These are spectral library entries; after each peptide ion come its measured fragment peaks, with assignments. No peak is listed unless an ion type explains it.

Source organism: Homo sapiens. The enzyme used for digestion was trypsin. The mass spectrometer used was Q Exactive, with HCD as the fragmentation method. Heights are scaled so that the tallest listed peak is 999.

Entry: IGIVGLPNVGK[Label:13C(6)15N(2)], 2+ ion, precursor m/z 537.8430
137.117   54 "y1-H2O"
143.118   128 "a2"
155.127   61 "y1"
171.113   269 "b2"
185.165   185 "int. IV-CO"
212.104   201 "int. PN"
212.149   107 "y2"
213.160   71 "int. IV"
270.182   106 "int. GIV"
284.197   360 "b3"
311.172   197 "int. PNV"
311.217   130 "y3"
327.203   70 "int. GIVG"
368.193   64 "int. PNVG"
412.293   65 "a5"
425.262   46 "y4"
440.289   49 "b5"
505.287   96 "y5-NH3"
522.314   999 "y5"
635.400   96 "y6"
692.419   675 "y7"
791.488   512 "y8"
904.576   38 "y9"
961.590   227 "y10"
Reliability: very high, 99%